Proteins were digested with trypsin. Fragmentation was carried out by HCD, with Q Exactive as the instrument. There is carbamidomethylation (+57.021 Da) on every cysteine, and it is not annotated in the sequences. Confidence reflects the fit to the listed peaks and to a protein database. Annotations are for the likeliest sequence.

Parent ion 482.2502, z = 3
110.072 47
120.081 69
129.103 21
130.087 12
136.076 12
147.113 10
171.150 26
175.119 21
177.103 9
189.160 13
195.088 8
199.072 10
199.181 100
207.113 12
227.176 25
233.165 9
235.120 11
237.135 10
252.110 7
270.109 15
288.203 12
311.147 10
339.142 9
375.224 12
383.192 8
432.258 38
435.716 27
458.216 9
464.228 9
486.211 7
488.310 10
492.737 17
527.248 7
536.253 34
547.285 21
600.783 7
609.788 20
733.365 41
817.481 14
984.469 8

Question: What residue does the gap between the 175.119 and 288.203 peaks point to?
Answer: The two peaks differ by 113.084; this matches leucine or isoleucine (L/I), residue mass 113.084.

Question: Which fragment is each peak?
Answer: 110.07 immonium H, 120.08 immonium F, 175.12 y1, 195.09 internal GH, 199.18 a2, 227.18 b2, 252.11 internal GGH, 288.20 y2, 339.14 internal SGGH, 432.26 y4, 435.72 y7++, 464.23 y8++, 492.74 y9++, 527.25 y10-H2O++, 536.25 y10++, 547.29 y5, 600.78 y11-H2O++, 609.79 y11++, 733.37 y6, 984.47 y9

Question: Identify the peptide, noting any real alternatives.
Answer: LLFSGGHWDGSLR (secure, 99%)

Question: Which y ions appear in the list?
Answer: y1, y2, y4, y5, y6, y7, y8, y9, y10 and y11.